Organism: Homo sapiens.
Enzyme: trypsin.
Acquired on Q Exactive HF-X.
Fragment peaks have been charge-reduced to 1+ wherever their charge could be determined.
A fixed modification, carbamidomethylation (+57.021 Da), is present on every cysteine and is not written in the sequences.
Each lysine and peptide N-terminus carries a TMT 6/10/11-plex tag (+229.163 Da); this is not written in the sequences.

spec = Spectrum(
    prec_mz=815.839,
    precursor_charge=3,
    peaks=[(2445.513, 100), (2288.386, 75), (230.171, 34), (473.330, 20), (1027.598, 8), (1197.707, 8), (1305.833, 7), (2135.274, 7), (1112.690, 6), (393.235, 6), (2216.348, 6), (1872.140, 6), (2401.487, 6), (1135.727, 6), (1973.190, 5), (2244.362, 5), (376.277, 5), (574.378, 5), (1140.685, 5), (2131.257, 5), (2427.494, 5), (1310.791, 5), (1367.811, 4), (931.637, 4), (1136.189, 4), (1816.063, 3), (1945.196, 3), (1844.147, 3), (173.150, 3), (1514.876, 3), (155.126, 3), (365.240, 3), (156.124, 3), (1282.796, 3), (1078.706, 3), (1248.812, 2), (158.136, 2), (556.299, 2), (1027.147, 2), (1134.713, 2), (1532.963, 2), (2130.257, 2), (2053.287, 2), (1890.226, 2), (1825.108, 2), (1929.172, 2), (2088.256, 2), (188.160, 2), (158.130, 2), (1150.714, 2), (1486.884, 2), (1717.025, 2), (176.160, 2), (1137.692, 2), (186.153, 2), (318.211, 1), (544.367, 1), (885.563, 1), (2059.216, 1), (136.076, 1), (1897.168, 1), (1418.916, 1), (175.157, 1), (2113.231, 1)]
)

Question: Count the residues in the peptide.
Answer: Its length is 13 residues.

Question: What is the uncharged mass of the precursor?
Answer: M = (m/z − 1.00728) × 3 = 2444.495 Da.

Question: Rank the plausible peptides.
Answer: YYKNIGLGFKTPK [0.99]

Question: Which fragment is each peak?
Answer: immonium Y at 136.076, whole tag at 230.171, a1 at 365.240, y1 at 376.277, b1 at 393.235, y2 at 473.330, b2 at 556.299, y3 at 574.378, a3 at 885.563, y4 at 931.637, y12++ at 1027.147, b4 at 1027.598, y5 at 1078.706, a5 at 1112.690, y6 at 1135.727, b5 at 1140.685, b6 at 1197.707, y7 at 1248.812, a7 at 1282.796, y8 at 1305.833, b7 at 1310.791, b8 at 1367.811, y9 at 1418.916, a9 at 1486.884, b9 at 1514.876, y10 at 1532.963, a10 at 1844.147, b10 at 1872.140, y11 at 1890.226, a11 at 1945.196, b11 at 1973.190, y12 at 2053.287, precursor at 2445.513

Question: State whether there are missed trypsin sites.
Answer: The chain stayed uncut after K3 and K10, which makes 2.

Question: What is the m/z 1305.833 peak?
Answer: m/z 1305.833 is identified as y8, representing the last 8 residues (GLGFKTPK), charge 1+.

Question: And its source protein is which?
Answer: Small ribosomal subunit protein uS17 (RPS11, P62280), residues 36 to 48.

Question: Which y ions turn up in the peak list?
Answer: y1, y2, y3, y4, y5, y6, y7, y8, y9, y10, y11 and y12.